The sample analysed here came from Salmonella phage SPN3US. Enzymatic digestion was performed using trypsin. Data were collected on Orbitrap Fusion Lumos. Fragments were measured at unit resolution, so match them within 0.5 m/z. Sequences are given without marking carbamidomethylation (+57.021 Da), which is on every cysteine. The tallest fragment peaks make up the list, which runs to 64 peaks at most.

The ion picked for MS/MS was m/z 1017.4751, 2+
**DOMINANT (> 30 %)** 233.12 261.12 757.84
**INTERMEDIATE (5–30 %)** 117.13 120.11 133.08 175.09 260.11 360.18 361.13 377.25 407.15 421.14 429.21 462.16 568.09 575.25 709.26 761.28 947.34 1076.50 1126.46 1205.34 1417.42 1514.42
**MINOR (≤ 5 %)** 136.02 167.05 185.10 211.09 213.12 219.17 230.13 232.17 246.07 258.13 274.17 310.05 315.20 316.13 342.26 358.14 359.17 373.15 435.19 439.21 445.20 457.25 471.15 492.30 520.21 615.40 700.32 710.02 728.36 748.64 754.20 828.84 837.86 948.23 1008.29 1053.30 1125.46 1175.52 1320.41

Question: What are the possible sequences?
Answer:
* LFVCPPDEEWWITGER (prob. 99%)

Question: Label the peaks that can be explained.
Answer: y12(2+) = 757.84 | b2 = 261.12 | a2 = 233.12 | b3 = 360.18 | y4 = 462.16 | y7 = 947.34 | y11(2+) = 709.26 | y6 = 761.28 | y11 = 1417.42 | y5 = 575.25 | y1 = 175.09 | F immonium = 120.11 | y3 = 361.13 | y8 = 1076.50 | b4 = 520.21 | y13(2+) = 837.86 | a4 = 492.30 | b3-18 = 342.26 | y4-17 = 445.20 | y7 iso1 = 948.23

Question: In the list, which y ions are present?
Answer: y1, y3, y4, y5, y6, y7, y8, y11, y12 and y13.

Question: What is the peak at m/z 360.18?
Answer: The signal at m/z 360.18 is annotated b3: the first 3 residues (LFV), charge 1+.

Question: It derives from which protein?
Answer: Uncharacterized protein (SPN3US_0001, G5DE94), residues 31 to 46.